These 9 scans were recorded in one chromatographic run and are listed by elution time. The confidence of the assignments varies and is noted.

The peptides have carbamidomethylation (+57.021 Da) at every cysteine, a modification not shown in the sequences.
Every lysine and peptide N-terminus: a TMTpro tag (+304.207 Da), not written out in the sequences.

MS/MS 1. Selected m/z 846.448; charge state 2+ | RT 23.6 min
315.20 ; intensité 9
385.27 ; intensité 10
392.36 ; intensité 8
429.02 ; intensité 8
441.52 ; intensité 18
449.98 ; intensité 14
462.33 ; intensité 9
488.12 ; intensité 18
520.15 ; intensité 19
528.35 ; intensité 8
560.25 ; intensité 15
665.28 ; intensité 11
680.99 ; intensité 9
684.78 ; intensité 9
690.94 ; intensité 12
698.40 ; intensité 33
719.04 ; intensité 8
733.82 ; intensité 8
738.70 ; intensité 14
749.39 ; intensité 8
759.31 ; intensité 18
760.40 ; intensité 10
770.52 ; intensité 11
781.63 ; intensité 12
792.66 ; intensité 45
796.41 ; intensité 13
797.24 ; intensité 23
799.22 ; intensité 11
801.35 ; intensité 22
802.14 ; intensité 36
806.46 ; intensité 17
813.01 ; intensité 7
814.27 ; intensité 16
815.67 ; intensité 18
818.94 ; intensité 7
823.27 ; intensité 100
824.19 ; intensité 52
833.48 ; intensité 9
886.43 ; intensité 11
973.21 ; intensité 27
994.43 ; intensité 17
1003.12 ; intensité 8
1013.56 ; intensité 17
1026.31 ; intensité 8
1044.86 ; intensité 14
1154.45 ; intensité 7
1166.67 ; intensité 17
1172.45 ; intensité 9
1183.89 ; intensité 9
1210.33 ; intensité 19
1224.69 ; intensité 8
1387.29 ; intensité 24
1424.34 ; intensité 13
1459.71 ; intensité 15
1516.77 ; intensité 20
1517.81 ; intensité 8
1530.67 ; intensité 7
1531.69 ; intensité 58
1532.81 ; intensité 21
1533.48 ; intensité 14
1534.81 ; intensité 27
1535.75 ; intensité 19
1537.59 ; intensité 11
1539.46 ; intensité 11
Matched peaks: 392.36 = b1, 488.12 = y4, 520.15 = b3, 698.40 = y6, 719.04 = b5, 799.22 = y7, 806.46 = b6, 886.43 = y8, 973.21 = y9, 994.43 = b8, 1154.45 = y11-H2O, 1172.45 = y11
Hits:
1) SGAQASSTPLS[Formyl]PTR (0.50)
2) SGAQASSTPLSPT[Formyl]R (0.40)
Source protein: Prelamin-A/C (Lmna, P48678); Protein's organism: Mus musculus

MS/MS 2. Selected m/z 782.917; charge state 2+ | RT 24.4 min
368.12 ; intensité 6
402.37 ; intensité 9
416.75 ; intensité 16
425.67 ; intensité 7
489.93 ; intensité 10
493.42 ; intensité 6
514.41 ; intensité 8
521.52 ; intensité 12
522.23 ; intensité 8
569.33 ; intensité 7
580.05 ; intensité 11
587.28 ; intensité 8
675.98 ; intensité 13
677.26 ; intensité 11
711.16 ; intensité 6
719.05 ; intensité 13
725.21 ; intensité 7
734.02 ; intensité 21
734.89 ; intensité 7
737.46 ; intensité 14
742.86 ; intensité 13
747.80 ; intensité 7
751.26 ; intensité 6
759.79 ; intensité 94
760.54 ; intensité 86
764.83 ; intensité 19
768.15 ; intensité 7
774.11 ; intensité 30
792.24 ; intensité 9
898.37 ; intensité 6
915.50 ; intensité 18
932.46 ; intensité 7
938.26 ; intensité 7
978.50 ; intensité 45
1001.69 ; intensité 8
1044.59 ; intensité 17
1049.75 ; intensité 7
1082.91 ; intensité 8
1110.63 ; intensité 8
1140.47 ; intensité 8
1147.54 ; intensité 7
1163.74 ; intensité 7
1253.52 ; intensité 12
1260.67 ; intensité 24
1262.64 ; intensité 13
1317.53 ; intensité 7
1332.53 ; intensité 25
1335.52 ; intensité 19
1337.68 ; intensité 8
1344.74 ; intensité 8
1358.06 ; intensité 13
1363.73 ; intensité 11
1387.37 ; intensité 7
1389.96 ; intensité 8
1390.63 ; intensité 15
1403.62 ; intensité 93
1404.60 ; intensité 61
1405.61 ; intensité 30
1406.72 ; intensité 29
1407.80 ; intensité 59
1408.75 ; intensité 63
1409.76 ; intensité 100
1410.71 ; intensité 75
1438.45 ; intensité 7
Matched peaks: 402.37 = y3, 493.42 = a2, 569.33 = y5-H2O, 587.28 = y5, 737.46 = b4, 774.11 = precursor-H2O 2+, 898.37 = y8-NH3, 915.50 = y8, 978.50 = b6, 1044.59 = y9, 1163.74 = b8, 1262.64 = b9, 1390.63 = b10
Hits:
1) S[Formyl]TESLQANVQR (0.20)
2) ST[Formyl]ESLQANVQR (0.15)

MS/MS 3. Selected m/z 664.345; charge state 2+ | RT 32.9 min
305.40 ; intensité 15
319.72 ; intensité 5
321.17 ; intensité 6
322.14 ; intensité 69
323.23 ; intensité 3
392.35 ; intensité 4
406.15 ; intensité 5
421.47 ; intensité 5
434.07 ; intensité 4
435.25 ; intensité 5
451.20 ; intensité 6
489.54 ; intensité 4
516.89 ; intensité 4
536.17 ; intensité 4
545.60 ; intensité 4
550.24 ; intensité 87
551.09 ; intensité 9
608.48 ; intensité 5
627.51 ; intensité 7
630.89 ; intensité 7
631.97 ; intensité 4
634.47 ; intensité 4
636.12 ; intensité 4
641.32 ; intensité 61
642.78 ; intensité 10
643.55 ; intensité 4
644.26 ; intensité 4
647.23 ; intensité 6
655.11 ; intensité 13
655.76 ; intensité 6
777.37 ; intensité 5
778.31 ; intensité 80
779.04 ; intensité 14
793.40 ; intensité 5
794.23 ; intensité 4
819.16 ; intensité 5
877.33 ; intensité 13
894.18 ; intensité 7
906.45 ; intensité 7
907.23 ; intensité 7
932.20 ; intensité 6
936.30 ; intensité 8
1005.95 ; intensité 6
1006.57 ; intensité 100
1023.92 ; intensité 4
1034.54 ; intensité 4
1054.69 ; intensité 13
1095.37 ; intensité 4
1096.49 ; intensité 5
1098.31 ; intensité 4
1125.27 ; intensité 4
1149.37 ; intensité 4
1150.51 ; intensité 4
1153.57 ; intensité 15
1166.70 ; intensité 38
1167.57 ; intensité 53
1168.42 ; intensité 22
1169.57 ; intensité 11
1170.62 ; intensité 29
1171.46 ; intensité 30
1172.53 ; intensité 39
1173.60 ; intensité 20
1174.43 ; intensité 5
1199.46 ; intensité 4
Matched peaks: 322.14 = y2, 406.15 = a1, 451.20 = y3, 550.24 = y4, 551.09 = y4 13C, 647.23 = y5-H2O, 655.11 = precursor-H2O 2+, 778.31 = b4, 793.40 = y6, 877.33 = b5 or y7-NH3, 1006.57 = b6, 1153.57 = b7
Hits:
1) T[Formyl]TQDVEFR (0.45)
2) TT[Formyl]QDVEFR (0.45)
Source protein: Cytochrome P450 2C70 (Cyp2c70, Q91W64); Protein's organism: Mus musculus

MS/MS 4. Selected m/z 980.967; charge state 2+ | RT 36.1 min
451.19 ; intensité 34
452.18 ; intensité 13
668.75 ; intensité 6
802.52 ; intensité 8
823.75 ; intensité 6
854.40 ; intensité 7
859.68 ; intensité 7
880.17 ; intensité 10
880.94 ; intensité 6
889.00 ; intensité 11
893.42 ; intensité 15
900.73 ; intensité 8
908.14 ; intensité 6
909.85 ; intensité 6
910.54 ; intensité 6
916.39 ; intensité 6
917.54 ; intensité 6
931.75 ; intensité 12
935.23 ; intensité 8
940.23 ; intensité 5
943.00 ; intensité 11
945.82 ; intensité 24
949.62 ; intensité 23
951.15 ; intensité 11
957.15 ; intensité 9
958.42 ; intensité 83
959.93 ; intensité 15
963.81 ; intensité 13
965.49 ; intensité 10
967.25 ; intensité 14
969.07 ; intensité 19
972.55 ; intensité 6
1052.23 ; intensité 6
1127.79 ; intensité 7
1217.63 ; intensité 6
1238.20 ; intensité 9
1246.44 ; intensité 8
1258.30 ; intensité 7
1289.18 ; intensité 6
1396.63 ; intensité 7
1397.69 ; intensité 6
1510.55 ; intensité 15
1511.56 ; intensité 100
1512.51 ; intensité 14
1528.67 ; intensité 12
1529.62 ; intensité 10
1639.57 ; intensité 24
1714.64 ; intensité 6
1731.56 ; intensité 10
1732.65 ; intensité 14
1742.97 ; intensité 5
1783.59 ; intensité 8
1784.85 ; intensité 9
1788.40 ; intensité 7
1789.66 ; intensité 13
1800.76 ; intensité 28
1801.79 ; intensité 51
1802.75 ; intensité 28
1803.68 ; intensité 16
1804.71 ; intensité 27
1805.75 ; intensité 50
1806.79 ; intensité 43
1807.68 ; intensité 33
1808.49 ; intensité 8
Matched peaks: nothing assigned
Hits: not identified

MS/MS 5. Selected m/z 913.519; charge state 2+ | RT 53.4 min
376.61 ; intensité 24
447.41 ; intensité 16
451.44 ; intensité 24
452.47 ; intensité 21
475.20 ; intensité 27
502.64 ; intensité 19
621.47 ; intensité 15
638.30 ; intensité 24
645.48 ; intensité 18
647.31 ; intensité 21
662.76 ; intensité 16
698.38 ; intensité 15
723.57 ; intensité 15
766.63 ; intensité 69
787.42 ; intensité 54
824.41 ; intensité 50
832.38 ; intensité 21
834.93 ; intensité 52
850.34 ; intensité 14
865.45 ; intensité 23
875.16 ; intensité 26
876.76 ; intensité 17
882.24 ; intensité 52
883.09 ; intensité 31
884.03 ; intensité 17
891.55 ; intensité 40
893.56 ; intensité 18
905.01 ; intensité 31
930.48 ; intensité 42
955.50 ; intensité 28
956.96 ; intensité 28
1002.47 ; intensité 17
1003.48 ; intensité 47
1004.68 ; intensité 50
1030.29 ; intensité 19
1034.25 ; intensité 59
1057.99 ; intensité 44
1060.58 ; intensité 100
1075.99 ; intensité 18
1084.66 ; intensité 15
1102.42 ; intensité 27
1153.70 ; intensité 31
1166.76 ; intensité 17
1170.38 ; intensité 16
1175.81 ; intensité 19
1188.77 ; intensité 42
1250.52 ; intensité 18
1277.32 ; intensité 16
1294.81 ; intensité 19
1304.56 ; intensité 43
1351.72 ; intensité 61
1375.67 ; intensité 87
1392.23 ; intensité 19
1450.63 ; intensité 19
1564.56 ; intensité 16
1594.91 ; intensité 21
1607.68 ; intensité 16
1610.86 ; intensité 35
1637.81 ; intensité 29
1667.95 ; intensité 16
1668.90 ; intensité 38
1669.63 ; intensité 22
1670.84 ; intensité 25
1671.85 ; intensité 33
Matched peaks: 447.41 = a2, 451.44 = y1, 475.20 = b2, 502.64 = y7 2+, 638.30 = b3, 647.31 = y3, 766.63 = b4, 832.38 = y5-NH3, 1003.48 = y7, 1060.58 = y8, 1188.77 = y9, 1351.72 = y10, 1375.67 = b11, 1450.63 = y11
Hits:
1) AVYQGPGS[Formyl]SPVK (0.45)
2) AVYQGPGSS[Formyl]PVK (0.40)
Source protein: Catechol O-methyltransferase (Comt, O88587); Protein's organism: Mus musculus

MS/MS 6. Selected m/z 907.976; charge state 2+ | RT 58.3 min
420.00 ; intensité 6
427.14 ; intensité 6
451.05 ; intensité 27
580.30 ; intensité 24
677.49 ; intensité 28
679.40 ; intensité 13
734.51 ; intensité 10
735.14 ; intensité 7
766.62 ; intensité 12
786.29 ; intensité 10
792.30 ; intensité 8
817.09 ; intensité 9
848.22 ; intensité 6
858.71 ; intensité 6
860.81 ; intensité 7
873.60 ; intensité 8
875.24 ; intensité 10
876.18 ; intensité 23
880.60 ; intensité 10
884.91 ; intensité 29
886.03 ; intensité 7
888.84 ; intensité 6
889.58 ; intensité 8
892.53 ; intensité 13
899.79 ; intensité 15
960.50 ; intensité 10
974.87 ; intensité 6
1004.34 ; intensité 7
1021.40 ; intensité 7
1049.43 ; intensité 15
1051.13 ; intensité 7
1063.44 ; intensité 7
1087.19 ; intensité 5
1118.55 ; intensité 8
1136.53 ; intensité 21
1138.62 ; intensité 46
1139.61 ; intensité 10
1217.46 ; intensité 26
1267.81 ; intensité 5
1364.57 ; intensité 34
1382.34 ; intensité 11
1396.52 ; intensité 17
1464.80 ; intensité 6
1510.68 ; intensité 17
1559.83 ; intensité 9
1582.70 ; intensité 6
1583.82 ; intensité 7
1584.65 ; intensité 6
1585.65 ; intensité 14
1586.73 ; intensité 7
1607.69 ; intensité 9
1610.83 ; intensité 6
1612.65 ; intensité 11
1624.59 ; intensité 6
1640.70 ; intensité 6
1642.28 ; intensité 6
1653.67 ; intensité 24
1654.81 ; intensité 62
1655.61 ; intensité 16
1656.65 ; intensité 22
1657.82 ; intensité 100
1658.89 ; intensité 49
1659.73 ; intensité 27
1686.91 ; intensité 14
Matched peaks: 580.30 = y2, 677.49 = b3, 679.40 = y3, 734.51 = b4, 766.62 = y4, 1021.40 = a6, 1049.43 = b6, 1063.44 = y6-H2O, 1118.55 = b7-H2O, 1136.53 = b7, 1138.62 = y7, 1139.61 = y7 13C, 1217.46 = b8-H2O, 1364.57 = b9, 1396.52 = y9
Hits:
1) NEEGT[Formyl]WSVEK (0.60)
2) NEEGTWS[Formyl]VEK (0.25)
Source protein: Selenium-binding protein 2 (Selenbp2, Q63836); Protein's organism: Mus musculus

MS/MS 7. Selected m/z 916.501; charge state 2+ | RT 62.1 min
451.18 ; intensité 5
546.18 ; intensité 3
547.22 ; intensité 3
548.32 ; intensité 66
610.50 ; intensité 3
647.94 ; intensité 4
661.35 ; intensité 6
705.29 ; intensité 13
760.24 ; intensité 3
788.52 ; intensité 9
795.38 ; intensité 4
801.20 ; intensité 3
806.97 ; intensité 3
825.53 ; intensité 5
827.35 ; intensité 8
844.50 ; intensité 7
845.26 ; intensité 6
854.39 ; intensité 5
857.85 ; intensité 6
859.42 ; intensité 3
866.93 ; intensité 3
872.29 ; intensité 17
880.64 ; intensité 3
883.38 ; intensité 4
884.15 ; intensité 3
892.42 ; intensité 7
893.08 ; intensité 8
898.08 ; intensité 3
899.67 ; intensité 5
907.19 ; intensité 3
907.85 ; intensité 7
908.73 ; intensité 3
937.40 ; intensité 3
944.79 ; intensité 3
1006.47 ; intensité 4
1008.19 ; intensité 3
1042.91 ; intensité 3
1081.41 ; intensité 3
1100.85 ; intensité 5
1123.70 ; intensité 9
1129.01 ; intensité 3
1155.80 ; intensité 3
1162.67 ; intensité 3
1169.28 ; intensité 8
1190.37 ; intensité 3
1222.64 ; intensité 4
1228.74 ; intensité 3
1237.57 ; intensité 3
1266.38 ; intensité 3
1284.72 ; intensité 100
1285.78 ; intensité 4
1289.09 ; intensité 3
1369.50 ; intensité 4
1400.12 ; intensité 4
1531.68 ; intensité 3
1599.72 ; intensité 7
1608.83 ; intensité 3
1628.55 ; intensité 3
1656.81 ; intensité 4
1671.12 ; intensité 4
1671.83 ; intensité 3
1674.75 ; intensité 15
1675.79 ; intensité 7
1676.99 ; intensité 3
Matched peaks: 451.18 = y1, 548.32 = y2, 705.29 = b4, 788.52 = b5-H2O, 859.42 = b6-H2O, 937.40 = y5-H2O, 1006.47 = b7, 1284.72 = b9, 1285.78 = b9 13C
Hits:
1) GLETTAT[Formyl]YDPK (0.85)

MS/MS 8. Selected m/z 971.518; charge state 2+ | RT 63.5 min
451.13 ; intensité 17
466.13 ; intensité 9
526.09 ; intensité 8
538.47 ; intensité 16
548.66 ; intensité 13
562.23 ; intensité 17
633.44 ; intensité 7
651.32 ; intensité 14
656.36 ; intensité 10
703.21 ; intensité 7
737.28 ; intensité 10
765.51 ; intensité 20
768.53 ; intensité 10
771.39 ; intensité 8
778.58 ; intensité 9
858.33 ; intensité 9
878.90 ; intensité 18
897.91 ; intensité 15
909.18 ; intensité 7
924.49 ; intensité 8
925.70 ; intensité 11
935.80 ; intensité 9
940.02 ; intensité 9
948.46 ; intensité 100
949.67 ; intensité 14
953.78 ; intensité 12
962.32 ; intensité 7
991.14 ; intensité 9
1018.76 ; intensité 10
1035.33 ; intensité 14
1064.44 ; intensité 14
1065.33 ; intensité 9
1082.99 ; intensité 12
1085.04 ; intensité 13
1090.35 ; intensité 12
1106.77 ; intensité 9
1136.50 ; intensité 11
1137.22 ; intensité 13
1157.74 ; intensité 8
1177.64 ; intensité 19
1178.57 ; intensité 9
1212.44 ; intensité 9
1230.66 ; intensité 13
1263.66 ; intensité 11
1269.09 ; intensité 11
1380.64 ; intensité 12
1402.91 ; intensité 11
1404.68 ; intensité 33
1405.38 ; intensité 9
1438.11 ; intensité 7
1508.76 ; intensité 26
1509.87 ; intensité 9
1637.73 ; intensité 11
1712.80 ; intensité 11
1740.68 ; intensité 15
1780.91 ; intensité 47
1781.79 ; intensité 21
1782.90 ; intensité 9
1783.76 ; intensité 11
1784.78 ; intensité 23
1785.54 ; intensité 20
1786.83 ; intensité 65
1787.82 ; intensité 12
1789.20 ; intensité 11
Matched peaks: 451.13 = y1, 538.47 = y2, 562.23 = b3, 651.32 = y3, 765.51 = y4, 962.32 = precursor-H2O 2+, 1064.44 = b7, 1065.33 = b7 13C, 1136.50 = y7, 1177.64 = b8, 1178.57 = b8 13C, 1380.64 = y9, 1404.68 = b10, 1508.76 = y11, 1509.87 = y11 13C
Hits:
1) EGAS[Formyl]EEEINLSK (0.75)

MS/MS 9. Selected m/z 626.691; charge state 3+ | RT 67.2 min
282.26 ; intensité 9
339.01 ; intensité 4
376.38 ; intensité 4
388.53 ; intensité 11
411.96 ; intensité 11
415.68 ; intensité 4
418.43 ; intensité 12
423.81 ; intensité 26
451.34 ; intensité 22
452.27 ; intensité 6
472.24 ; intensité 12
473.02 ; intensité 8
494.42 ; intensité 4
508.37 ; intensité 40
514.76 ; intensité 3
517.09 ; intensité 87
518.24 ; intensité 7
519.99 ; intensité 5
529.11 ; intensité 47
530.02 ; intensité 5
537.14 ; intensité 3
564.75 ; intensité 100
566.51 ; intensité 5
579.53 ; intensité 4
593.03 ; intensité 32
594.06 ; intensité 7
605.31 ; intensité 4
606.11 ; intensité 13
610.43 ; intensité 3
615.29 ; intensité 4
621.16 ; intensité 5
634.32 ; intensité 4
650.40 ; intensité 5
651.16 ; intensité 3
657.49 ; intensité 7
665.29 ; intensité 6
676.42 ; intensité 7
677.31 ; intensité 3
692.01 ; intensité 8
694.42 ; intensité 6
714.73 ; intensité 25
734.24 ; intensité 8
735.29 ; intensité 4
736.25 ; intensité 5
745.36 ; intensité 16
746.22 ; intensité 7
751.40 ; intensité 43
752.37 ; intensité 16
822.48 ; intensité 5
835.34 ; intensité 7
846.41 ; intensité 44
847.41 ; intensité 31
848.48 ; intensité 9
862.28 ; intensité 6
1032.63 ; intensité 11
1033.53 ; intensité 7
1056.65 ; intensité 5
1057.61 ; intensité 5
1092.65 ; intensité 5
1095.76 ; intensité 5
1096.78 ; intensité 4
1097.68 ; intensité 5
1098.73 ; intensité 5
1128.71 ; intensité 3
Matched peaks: 411.96 = y5 2+, 418.43 = b1, 423.81 = b6 2+, 451.34 = y1, 452.27 = y1 13C, 472.24 = b7 2+, 517.09 = y7 2+, 529.11 = b8 2+, 564.75 = b9 2+, 593.03 = b10 2+, 657.49 = b11 2+, 676.42 = y3-H2O, 677.31 = y3-H2O 13C, 694.42 = y3, 714.73 = b12 2+, 751.40 = y4, 752.37 = y4 13C, 822.48 = y5, 846.41 = b6, 1032.63 = y7, 1033.53 = y7 13C, 1056.65 = b8
Hits:
1) LDQGGAPLAGT[Formyl]NK (0.90)
Source protein: Fructose-bisphosphate aldolase B (Aldob, Q91Y97); Protein's organism: Mus musculus

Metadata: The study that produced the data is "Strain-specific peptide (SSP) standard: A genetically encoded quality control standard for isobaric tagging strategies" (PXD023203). The sample material stems from Mus musculus. A TMTpro 16-plex reference sample built from liver proteomes of eight genetically divergent mouse strains serves as a standard to measure reporter-ion interference, using peptides carrying strain-specific missense variants. The same mixed standard was injected in triplicate with three acquisition methods (high-resolution MS2, SPS-MS3, real-time-search MS3), each with and without FAIMS ion mobility. Recorded for this sample: material: liver; mixed channels: liver from 8 mouse strains (129S1/SvImJ, A/J, C57BL/6J, CAST/EiJ, NOD/ShiLtJ, NZO/HlLtJ, PWK/PhJ, WSB/EiJ). Protease: trypsin. Peptides were fragmented with CID and the spectra were recorded on Orbitrap Eclipse. Fragment masses are of low resolution, good to about 0.5 m/z.